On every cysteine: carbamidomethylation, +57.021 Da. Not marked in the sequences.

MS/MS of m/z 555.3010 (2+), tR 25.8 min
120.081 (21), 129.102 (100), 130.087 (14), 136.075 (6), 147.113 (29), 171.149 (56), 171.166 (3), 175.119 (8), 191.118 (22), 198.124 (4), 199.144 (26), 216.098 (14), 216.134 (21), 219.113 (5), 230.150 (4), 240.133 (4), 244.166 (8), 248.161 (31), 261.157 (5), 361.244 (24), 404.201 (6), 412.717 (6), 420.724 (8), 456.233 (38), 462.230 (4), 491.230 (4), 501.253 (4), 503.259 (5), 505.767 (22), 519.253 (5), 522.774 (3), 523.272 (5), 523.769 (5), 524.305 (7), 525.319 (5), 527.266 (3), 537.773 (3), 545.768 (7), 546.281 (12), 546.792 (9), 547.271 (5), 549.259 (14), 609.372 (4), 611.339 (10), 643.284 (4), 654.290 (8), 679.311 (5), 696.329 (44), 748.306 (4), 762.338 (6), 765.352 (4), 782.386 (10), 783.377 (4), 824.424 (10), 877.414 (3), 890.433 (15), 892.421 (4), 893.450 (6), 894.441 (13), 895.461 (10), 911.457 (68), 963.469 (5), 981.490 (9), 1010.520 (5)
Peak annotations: 147.113 is y1, 261.157 is y2, 462.230 is y4, 549.259 is y5, 696.329 is y6, 824.424 is y7, 412.717 is y7^2, 911.457 is y8, 456.233 is y8^2, 1010.520 is y9, 505.767 is y9^2, 199.144 is b2, 129.102 is y1-H2O, 130.087 is y1-NH3, 679.311 is y6-NH3, 404.201 is y7-NH3^2, 893.450 is y8-H2O, 171.149 is a2, 546.792 is p-NH3^2, 198.124 is int. SK-H2O, 216.134 is int. SK, 120.081 is F immonium
Proposed peptide: VVSKFSNSNK
P(correct): 99%
Molecular formula: C48H80N14O16
Calculated monoisotopic mass: 1108.5877 Da
Explained intensity: 61%
Precursor neutral mass: 1108.587 Da
Order not shown by the fragments: N7-S8

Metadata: The sample: run type: standard. Fragmentation was done with HCD. The sample consists of synthetic peptides.